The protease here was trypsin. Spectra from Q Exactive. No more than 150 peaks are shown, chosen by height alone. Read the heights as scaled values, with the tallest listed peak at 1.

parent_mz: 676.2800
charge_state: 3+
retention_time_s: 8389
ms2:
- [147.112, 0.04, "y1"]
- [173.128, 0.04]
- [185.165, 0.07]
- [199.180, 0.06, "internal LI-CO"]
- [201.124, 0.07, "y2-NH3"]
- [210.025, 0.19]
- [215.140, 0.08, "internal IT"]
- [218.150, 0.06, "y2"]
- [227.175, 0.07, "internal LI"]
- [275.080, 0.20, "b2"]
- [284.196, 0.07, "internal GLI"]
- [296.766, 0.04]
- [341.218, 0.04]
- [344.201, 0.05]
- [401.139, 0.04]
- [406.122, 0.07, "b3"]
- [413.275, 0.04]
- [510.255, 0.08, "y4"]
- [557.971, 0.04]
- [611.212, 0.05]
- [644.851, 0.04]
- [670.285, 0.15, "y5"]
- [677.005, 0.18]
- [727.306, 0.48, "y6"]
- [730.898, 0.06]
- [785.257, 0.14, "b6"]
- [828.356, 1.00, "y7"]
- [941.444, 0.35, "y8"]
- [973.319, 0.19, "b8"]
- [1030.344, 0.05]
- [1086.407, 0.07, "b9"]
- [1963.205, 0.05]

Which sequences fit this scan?
NC[+57.0215]MSEYMGLITGC[+57.0215]YEAK 90%